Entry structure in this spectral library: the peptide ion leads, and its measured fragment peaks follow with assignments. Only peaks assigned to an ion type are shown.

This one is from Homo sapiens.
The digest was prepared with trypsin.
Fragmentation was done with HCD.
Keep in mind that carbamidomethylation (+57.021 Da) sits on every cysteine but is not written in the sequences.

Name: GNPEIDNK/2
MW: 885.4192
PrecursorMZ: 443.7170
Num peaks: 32
70.066 100 Imm-P
84.045 13 Imm-E-H2O
84.082 47 Imm-K-NH3
86.097 47 Imm-L/I
87.056 6 Imm-N
88.040 7 Imm-D
101.108 4 Imm-K
102.056 12 Imm-E
129.103 59 y1-H2O
130.087 18 y1-NH3
144.077 9 a2
147.113 32 y1
155.046 44 b2-NH3
172.072 44 b2
199.108 26 internal PE-CO
209.091 4 internal PE-H2O
227.103 51 internal PE
243.147 4 y2-H2O
244.131 11 y2-NH3
252.099 7 b3-NH3
261.156 68 y2
340.189 9 internal PEI
349.178 5 y6-H2O^2
358.185 91 y6^2
359.154 4 y3-NH3
376.184 18 y3
381.142 6 b4-NH3
455.215 31 internal PEID
489.268 28 y4
600.298 5 y5-H2O
618.311 17 y5
715.364 23 y6
Assignment confidence: 99%

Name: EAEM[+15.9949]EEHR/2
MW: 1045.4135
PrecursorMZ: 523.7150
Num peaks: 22
84.045 24 Imm-E-H2O
102.056 53 a1
110.072 28 Imm-H
112.088 34 Imm-R-NH3
173.093 37 a2
175.120 100 y1
183.076 33 b2-H2O
201.088 24 b2
276.629 15 y4-H2O^2
312.121 21 b3-H2O
312.179 59 y2
327.155 22 y5-CH4SO^2
359.156 13 y5^2
414.670 34 y6-H2O^2
423.676 21 y6^2
424.195 29 y3-NH3
441.222 21 y3
514.707 56 precursor-H2O^2
570.267 44 y4
653.301 32 y5-CH4SO
717.297 18 y5
846.342 18 y6
Assignment confidence: 99%

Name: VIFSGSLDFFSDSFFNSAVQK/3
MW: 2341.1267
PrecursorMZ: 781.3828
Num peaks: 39
173.129 8 internal SL-CO
185.165 100 a2
200.140 9 internal VQ-CO
201.124 8 internal SL
202.082 7 internal NS
203.067 9 internal SD
207.113 20 internal FS-CO
213.160 53 b2
228.135 16 internal VQ
235.108 23 internal FS
257.162 25 y2-H2O
258.145 41 y2-NH3
262.120 9 internal FN
267.150 19 internal FF-CO
273.120 12 internal NSA
274.120 8 internal FSG-H2O
275.172 34 y2
292.130 9 internal FSG
295.144 12 internal FF
360.230 8 b3
374.240 29 y3
445.278 22 y4
532.311 35 y5
573.307 10 b6-H2O
629.329 10 y6-NH3
646.354 55 y6
776.398 9 y7-NH3
793.423 77 y7
819.427 29 b8
940.492 31 y8
948.484 9 b9-H2O
966.497 16 b9
1027.524 27 y9
1142.552 18 y10
1211.574 7 y11-H2O
1212.573 11 y11-H2O 13C
1229.584 31 y11
1230.578 33 y11 13C
1376.657 11 y12
Assignment confidence: 99%